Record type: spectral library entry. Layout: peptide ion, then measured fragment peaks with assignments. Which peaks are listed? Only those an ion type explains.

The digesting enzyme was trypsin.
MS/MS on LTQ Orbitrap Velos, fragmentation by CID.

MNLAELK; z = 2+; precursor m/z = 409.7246
- m/z = 130.086, RelativeIntensity = 32, label = y1-NH3
- m/z = 147.113, RelativeIntensity = 72, label = y1
- m/z = 157.133, RelativeIntensity = 166, label = int LA-CO
- m/z = 185.128, RelativeIntensity = 168, label = int LA
- m/z = 229.064, RelativeIntensity = 112, label = b2-NH3
- m/z = 242.186, RelativeIntensity = 27, label = y2-H2O
- m/z = 246.090, RelativeIntensity = 549, label = b2
- m/z = 260.196, RelativeIntensity = 479, label = y2
- m/z = 359.173, RelativeIntensity = 269, label = b3
- m/z = 389.239, RelativeIntensity = 159, label = y3
- m/z = 400.718, RelativeIntensity = 54, label = prec-H2O++
- m/z = 401.211, RelativeIntensity = 98, label = prec-NH3++
- m/z = 413.184, RelativeIntensity = 37, label = b4-NH3
- m/z = 430.212, RelativeIntensity = 31, label = b4
- m/z = 460.275, RelativeIntensity = 439, label = y4
- m/z = 542.227, RelativeIntensity = 74, label = b5-NH3
- m/z = 559.253, RelativeIntensity = 208, label = b5
- m/z = 573.359, RelativeIntensity = 999, label = y5
- m/z = 655.310, RelativeIntensity = 48, label = b6-NH3
- m/z = 670.375, RelativeIntensity = 107, label = y6-NH3
- m/z = 687.402, RelativeIntensity = 558, label = y6
Reliability: secure, 99%

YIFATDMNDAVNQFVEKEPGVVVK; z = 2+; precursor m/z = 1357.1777
- m/z = 598.391, RelativeIntensity = 999, label = y6
- m/z = 709.423, RelativeIntensity = 162, label = y7-H2O
- m/z = 711.337, RelativeIntensity = 59, label = b6
- m/z = 727.431, RelativeIntensity = 220, label = y7
- m/z = 855.529, RelativeIntensity = 326, label = y8
- m/z = 966.561, RelativeIntensity = 85, label = y9-H2O
- m/z = 984.572, RelativeIntensity = 383, label = y9
- m/z = 1002.016, RelativeIntensity = 348, label = y18++
- m/z = 1054.415, RelativeIntensity = 67, label = b9-NH3
- m/z = 1059.528, RelativeIntensity = 84, label = y19++
- m/z = 1071.441, RelativeIntensity = 246, label = b9
- m/z = 1083.643, RelativeIntensity = 221, label = y10
- m/z = 1110.047, RelativeIntensity = 70, label = y20++
- m/z = 1124.472, RelativeIntensity = 73, label = b10-H2O
- m/z = 1145.568, RelativeIntensity = 146, label = y21++
- m/z = 1176.552, RelativeIntensity = 60, label = b21-NH3++
- m/z = 1210.595, RelativeIntensity = 54, label = y22-NH3++
- m/z = 1219.105, RelativeIntensity = 261, label = y22++
- m/z = 1223.534, RelativeIntensity = 66, label = b11-H2O
- m/z = 1224.529, RelativeIntensity = 94, label = b11-NH3
- m/z = 1225.589, RelativeIntensity = 74, label = b22-H2O++
- m/z = 1226.074, RelativeIntensity = 47, label = b22-NH3++
- m/z = 1230.710, RelativeIntensity = 271, label = y11
- m/z = 1234.592, RelativeIntensity = 81, label = b22++
- m/z = 1241.544, RelativeIntensity = 99, label = b11
- m/z = 1284.126, RelativeIntensity = 73, label = b23++
- m/z = 1341.750, RelativeIntensity = 93, label = y12-NH3
- m/z = 1455.796, RelativeIntensity = 87, label = y13-NH3
- m/z = 1466.624, RelativeIntensity = 70, label = b13-NH3
- m/z = 1472.805, RelativeIntensity = 583, label = y13
- m/z = 1483.653, RelativeIntensity = 62, label = b13
- m/z = 1484.648, RelativeIntensity = 69, label = b13 iso1
- m/z = 1571.877, RelativeIntensity = 188, label = y14
- m/z = 1613.703, RelativeIntensity = 61, label = b14-NH3
- m/z = 1630.692, RelativeIntensity = 92, label = b14
- m/z = 1642.912, RelativeIntensity = 753, label = y15
- m/z = 1712.757, RelativeIntensity = 77, label = b15-NH3
- m/z = 1729.792, RelativeIntensity = 65, label = b15
- m/z = 1757.942, RelativeIntensity = 129, label = y16
- m/z = 1858.811, RelativeIntensity = 71, label = b16
- m/z = 1871.963, RelativeIntensity = 86, label = y17
- m/z = 1872.982, RelativeIntensity = 128, label = y17 iso1
- m/z = 1986.935, RelativeIntensity = 79, label = b17
Reliability: secure, 99%

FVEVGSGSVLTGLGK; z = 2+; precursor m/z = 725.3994
- m/z = 219.149, RelativeIntensity = 118, label = a2
- m/z = 247.143, RelativeIntensity = 95, label = b2
- m/z = 374.238, RelativeIntensity = 212, label = y4
- m/z = 376.185, RelativeIntensity = 358, label = b3
- m/z = 532.276, RelativeIntensity = 142, label = b5
- m/z = 588.369, RelativeIntensity = 258, label = y6
- m/z = 593.329, RelativeIntensity = 114, label = y13-H2O++
- m/z = 601.297, RelativeIntensity = 72, label = b6-H2O
- m/z = 602.333, RelativeIntensity = 289, label = y13++
- m/z = 619.307, RelativeIntensity = 145, label = b6
- m/z = 676.329, RelativeIntensity = 68, label = b7
- m/z = 687.438, RelativeIntensity = 116, label = y7
- m/z = 763.359, RelativeIntensity = 42, label = b8
- m/z = 774.469, RelativeIntensity = 153, label = y8
- m/z = 831.491, RelativeIntensity = 358, label = y9
- m/z = 844.414, RelativeIntensity = 75, label = b9-H2O
- m/z = 862.425, RelativeIntensity = 108, label = b9
- m/z = 918.523, RelativeIntensity = 322, label = y10
- m/z = 957.537, RelativeIntensity = 107, label = y11-H2O
- m/z = 958.525, RelativeIntensity = 53, label = y11-NH3
- m/z = 975.542, RelativeIntensity = 999, label = y11
- m/z = 1058.554, RelativeIntensity = 64, label = b11-H2O
- m/z = 1074.613, RelativeIntensity = 375, label = y12
- m/z = 1076.561, RelativeIntensity = 109, label = b11
- m/z = 1203.657, RelativeIntensity = 222, label = y13
- m/z = 1228.650, RelativeIntensity = 81, label = b13-H2O
- m/z = 1246.664, RelativeIntensity = 296, label = b13
Reliability: secure, 99%